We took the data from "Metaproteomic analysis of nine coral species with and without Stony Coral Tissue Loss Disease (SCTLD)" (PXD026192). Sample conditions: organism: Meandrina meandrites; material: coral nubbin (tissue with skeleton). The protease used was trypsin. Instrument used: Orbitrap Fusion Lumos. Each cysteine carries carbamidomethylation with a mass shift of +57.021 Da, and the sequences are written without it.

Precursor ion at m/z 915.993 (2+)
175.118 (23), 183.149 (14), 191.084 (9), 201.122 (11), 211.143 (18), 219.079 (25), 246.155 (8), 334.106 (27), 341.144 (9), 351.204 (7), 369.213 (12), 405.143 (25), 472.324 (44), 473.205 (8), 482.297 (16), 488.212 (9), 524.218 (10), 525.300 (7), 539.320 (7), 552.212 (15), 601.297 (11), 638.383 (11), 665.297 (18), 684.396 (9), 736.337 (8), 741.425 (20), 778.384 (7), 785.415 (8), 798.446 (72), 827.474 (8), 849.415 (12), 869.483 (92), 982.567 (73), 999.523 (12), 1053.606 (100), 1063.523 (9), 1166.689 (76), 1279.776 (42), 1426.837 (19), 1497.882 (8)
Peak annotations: y1 +R at 175.118; y2 +A at 246.155; y4 +LL at 472.324; y6 +PD at 684.396; y7 +G at 741.425; y8 +G at 798.446; y9 +A at 869.483; y10 +I at 982.567; y11 +A at 1053.606; y12 +L at 1166.689; y13 +L at 1279.776; y14 +F at 1426.837; y15 +A at 1497.882; b2 +M[Oxidation]A at 219.079; b3 +D at 334.106; b4 +A at 405.143; b5 +F at 552.212; b6 +L at 665.297; b7 +L at 778.384; b8 +A at 849.415; b4-CH4SO at 341.144; b5-CH4SO at 488.212; b6-CH4SO at 601.297; b8-CH4SO at 785.415; a2 at 191.084; a5 at 524.218
Candidate peptides: {"M[Oxidation]ADAFLLAIAGGPDLLAR": "99%"}
PTMs: oxidation on M1; Chemical formula: C82H135N21O24S; Theoretical neutral mass: 1829.9710 Da; Share of listed intensity explained: 84%; Backbone bonds with an ion: 14 of 17; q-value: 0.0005; Stretches of unproven order: M1-A2, P13-D14